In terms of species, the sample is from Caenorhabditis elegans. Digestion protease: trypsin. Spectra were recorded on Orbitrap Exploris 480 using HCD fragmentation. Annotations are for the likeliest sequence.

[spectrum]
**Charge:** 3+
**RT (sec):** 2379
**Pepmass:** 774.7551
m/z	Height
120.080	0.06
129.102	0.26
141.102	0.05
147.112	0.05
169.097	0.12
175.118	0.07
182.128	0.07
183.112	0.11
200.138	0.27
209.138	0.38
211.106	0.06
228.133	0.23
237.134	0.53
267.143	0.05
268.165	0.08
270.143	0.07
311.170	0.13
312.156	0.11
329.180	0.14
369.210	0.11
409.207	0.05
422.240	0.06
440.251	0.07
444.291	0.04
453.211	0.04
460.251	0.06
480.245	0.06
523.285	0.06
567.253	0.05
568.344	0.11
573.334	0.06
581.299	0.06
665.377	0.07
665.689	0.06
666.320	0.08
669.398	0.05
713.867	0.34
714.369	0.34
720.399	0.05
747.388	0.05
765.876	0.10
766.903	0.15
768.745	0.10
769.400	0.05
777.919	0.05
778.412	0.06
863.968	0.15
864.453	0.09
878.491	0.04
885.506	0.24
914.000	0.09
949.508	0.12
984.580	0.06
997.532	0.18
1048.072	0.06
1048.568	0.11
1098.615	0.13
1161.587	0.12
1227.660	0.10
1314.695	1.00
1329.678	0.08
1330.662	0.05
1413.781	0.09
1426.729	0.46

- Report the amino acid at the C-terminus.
  K, that is, lysine.

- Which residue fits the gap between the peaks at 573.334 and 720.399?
  The gap is 147.065, which matches phenylalanine (F), residue mass 147.068.

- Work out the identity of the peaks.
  [(147.112, "y1 +K"), (460.251, "y5"), (573.334, "y6 +I"), (720.399, "y7 +F"), (949.508, "y10 +ASA"), (1161.587, "y12 +PD"), (581.299, "y12^2"), (1329.678, "y14 +PA"), (1426.729, "y15 +P"), (713.867, "y15^2"), (777.919, "y16^2 +K"), (863.968, "y18^2 +TA"), (997.532, "y21^2 +PAV"), (1048.072, "y22^2 +T"), (228.133, "b2 +QV"), (329.180, "b3 +T"), (129.102, "y1-H2O"), (769.400, "y16-NH3^2"), (211.106, "b2-NH3"), (311.170, "b3-H2O"), (312.156, "b3-NH3"), (409.207, "b4-NH3"), (480.245, "b5-NH3"), (440.251, "b9-NH3^2"), (714.369, "b15-NH3^2"), (200.138, "a2"), (768.745, "parent-H2O^3"), (141.102, "int PA-CO"), (169.097, "int PA"), (268.165, "int PAV"), (270.143, "int TPA"), (369.210, "int VTPA"), (568.344, "int PAVTAK"), (120.080, "imm F"), (1048.568, "y22^2 13C")]

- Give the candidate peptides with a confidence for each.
  #1 QVTPAVTAKPPAPDASAFIGAGQK (confidence 99%)